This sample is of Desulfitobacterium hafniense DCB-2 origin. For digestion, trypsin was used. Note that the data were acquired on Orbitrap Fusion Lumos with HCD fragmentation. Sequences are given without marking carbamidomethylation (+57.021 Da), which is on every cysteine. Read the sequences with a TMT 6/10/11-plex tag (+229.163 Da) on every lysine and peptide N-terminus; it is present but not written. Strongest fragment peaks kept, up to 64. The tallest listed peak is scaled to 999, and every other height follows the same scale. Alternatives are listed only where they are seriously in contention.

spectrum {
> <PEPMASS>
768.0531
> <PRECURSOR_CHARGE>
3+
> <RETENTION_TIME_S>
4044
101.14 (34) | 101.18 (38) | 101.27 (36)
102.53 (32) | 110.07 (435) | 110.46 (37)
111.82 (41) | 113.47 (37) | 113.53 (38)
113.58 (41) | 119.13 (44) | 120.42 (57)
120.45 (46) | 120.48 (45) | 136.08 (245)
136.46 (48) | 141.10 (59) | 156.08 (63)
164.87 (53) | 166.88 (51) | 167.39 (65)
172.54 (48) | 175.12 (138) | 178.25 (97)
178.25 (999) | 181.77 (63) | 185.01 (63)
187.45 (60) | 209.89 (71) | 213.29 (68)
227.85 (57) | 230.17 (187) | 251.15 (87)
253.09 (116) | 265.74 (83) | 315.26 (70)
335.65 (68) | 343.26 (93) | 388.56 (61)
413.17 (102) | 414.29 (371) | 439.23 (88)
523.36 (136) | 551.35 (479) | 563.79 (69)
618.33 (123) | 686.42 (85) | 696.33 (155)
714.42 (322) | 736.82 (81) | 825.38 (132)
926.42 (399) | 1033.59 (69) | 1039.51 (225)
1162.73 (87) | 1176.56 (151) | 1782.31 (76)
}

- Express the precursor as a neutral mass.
  Subtract 1.00728 from the m/z and multiply the result by 3: 2301.137 Da.

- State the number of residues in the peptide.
  Its length is 17 residues.

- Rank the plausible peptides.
  LAHYPAEDHLTEQEYTR (0.99)

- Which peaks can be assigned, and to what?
  m/z 175.12: y1+
m/z 439.23: y3+
m/z 696.33: y5+
m/z 825.38: y6+
m/z 926.42: y7+
m/z 1039.51: y8+
m/z 1176.56: y9+
m/z 343.26: b1+
m/z 414.29: b2+
m/z 551.35: b3+
m/z 714.42: b4+
m/z 563.79: b8++
m/z 315.26: a1+
m/z 523.36: a3+
m/z 686.42: a4+
m/z 251.15: int HL
m/z 253.09: int DH
m/z 413.17: int PAED
m/z 110.07: imm H
m/z 136.08: imm Y
m/z 230.17: tag ion